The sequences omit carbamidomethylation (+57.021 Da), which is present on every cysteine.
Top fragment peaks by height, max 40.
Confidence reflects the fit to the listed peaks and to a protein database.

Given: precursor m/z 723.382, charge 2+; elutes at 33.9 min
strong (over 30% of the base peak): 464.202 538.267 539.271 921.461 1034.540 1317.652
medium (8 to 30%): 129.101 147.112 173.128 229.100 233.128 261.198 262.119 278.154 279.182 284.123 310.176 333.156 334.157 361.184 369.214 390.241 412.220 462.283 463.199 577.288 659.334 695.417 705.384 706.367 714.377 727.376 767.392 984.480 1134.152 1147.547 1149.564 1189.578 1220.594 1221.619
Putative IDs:
#1 KPADIPNRFEMK (prob. 99%)
Mods: none
Formula: C64H104N18O18S
Calculated monoisotopic mass: 1444.7497 Da
Taxon: Homo sapiens
Assigned peaks:
m/z 129.101: y1-H2O
m/z 147.112: y1
m/z 278.154: y2
m/z 279.182: b3-H2O
m/z 284.123: PAD internal
m/z 412.220: b4
m/z 659.334: y11^2
m/z 714.377: precursor-H2O^2
m/z 921.461: y7
m/z 1034.540: y8
m/z 1149.564: y9
m/z 1220.594: y10
m/z 1317.652: y11

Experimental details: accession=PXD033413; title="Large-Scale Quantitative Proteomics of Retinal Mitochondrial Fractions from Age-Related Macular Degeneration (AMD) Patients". Taxon: Homo sapiens. Conditions of this sample: material: retinal pigment epithelium, organelle-enriched fraction; clinical group: early AMD (Minnesota Grading System stage 2). Proteins were subjected to digestion with trypsin. MS instrument: Orbitrap Fusion Lumos.